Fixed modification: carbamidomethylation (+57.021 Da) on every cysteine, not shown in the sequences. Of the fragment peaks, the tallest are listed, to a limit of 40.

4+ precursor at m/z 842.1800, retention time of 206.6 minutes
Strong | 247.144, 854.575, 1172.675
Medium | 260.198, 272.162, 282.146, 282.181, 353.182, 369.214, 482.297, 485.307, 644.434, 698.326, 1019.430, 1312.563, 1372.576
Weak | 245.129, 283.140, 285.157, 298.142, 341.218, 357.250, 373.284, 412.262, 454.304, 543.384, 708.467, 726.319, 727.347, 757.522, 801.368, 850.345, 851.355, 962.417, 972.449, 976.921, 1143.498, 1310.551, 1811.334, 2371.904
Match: FVSAIEGMHPNQEDHETFVDINPLTGIILK at M+1
Estimated probability: 0.40
Other possibilities: FVSAIEGMHPN[Deamidated]QEDHETFVDINPLTGIILK (0.25); FVSAIEGMHPNQ[Deamidated]EDHETFVDINPLTGIILK (0.15); FVSAIEGMHPNQEDHETFVDIN[Deamidated]PLTGIILK (0.05)
From protein: Lysosome membrane protein 2 (SCARB2, Q14108); Location: 349-378; Taxon: Homo sapiens; Measured neutral mass: 3364.691 Da (M+1 peak)
What each peak is for the leading candidate:
| m/z | ion |
|---|---|
| 854.575 | y8 |
| 247.144 | b2 |
| 644.434 | y6 |
| 482.297 | internal-PLTGI |
| 272.162 | internal-SAI |
| 260.198 | y2 |
| 369.214 | internal-PLTG |
| 757.522 | y7 |
| 543.384 | y5 |
| 373.284 | y3 |
| 972.449 | b9 |

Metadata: In terms of species, the sample is from Homo sapiens. Sample details: material: colon mucosa biopsy (sigmoid); clinical group: ulcerative colitis (non-inflamed tissue); method: nanoLC C18, Q Exactive Plus, positive DDA, label-free. The digestion used trypsin. How were the ions fragmented? By HCD.